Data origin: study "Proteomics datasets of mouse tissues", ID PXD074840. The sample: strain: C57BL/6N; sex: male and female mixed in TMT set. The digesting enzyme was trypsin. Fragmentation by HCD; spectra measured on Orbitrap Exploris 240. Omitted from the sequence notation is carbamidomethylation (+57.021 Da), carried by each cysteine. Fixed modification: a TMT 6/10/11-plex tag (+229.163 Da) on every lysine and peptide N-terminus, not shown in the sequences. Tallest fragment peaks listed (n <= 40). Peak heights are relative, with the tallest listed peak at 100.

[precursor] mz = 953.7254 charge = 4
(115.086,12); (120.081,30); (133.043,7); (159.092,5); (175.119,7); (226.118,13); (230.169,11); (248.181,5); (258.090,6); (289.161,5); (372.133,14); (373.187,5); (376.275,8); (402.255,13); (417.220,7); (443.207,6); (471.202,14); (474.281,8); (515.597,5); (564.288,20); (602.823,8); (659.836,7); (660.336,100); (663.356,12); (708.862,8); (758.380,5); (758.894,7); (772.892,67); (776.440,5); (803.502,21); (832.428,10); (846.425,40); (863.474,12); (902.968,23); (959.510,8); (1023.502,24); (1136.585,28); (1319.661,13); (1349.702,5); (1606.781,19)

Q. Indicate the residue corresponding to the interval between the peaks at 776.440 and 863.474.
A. For a gap of 87.034, the match is serine (S), with residue mass 87.032.

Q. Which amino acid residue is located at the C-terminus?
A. It is arginine (R).

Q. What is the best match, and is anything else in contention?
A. KTN(+0.98)GSPCDPQFIIGCAPCNVICSIVFQNR
Certainty: 0.98
Other possibilities: none in contention

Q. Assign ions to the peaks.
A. 175.12 -> y1, 289.16 -> y2, 417.22 -> y3, 564.29 -> y4, 663.36 -> y5, 776.44 -> y6, 863.47 -> y7, 1023.50 -> y8, 1136.59 -> y9, 1349.70 -> y11, 1606.78 -> y13, 803.50 -> b3, 402.26 -> b3^2+, 474.28 -> b5^2+, 602.82 -> b7^2+, 1319.66 -> b8, 660.34 -> b8^2+, 708.86 -> b9^2+, 772.89 -> b10^2+, 846.43 -> b11^2+, 902.97 -> b12^2+, 959.51 -> b13^2+, 226.12 -> int. PQ, 258.09 -> int. PC, 372.13 -> int. PCN, 373.19 -> int. PQF, 471.20 -> int. PCNV, 120.08 -> imm. F, 133.04 -> imm. C(cam), 230.17 -> whole tag

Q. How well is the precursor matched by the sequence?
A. m/z (calc) = 953.7253; error = +0.1 ppm.

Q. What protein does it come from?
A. Cytochrome P450 2C40 (Cyp2c40, P56657), residues 158 to 186 (shared; other genes: 2).

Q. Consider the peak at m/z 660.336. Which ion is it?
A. m/z 660.336 is assigned as b8^2+, that is, the first 8 residues (KTNGSPCD), charge 2+.